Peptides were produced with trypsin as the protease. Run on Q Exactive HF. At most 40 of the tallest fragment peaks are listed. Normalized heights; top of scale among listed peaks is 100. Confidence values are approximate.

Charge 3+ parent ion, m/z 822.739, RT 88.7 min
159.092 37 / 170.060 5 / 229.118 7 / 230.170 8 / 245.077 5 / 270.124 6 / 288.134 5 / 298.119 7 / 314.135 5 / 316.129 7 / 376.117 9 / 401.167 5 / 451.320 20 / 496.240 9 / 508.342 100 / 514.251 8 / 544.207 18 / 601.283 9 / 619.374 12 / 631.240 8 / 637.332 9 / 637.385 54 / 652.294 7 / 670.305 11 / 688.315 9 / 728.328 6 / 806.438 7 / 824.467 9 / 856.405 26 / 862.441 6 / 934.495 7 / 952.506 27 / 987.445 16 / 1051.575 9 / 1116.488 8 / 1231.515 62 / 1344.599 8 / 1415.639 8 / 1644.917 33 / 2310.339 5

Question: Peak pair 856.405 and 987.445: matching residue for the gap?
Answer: A gap of 131.040 fits methionine (M), residue mass 131.040.

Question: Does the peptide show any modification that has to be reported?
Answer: Modified: yes (a TMTpro tag on K20).

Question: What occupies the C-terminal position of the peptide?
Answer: K, that is, lysine.

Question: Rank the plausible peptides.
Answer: SPESLSSPAMEDLAVEWEGK(+304.21) (prob. 99%)

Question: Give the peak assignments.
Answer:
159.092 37 immonium W / 170.060 5 ? / 229.118 7 int(DL) / 230.170 8 ? / 245.077 5 int(ED) / 270.124 6 ? / 288.134 5 int(EW-CO) / 298.119 7 int(EW-H2O) / 314.135 5 b3 / 316.129 7 int(EW) / 376.117 9 int(MED) / 401.167 5 b4 / 451.320 20 y1 / 496.240 9 b5-H2O / 508.342 100 y2 / 514.251 8 b5 / 544.207 18 int(PAMED) / 601.283 9 b6 / 619.374 12 y3-H2O / 631.240 8 ? / 637.332 9 ? / 637.385 54 y3 / 652.294 7 ? / 670.305 11 b7-H2O / 688.315 9 b7 / 728.328 6 ? / 806.438 7 y4-NH3 / 824.467 9 ? / 856.405 26 b9 / 862.441 6 ? / 934.495 7 y5-H2O / 952.506 27 y5 / 987.445 16 b10 / 1051.575 9 y6 / 1116.488 8 b11 / 1231.515 62 b12 / 1344.599 8 b13 / 1415.639 8 b14 / 1644.917 33 ? / 2310.339 5 ?